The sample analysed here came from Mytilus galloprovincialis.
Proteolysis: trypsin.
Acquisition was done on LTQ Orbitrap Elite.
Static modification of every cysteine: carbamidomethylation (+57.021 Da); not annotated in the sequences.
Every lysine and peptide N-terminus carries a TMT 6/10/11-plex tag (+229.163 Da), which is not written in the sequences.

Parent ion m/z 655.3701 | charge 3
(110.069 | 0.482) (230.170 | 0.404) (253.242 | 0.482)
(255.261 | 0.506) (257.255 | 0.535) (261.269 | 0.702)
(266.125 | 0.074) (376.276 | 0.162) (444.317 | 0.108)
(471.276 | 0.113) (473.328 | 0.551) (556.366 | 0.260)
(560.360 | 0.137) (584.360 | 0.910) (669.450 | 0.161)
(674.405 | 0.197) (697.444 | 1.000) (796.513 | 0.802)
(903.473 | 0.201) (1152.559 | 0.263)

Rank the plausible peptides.
  GPSLIVHQNDNSPK	near certain, 99%

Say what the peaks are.
mz,ion
110.069,imm(H)
230.170,whole tag
266.125,internal HQ
376.276,y1
471.276,b3
473.328,y2
556.366,a4
560.360,y3
584.360,b4
669.450,a5
674.405,y4
697.444,b5
796.513,b6
903.473,y6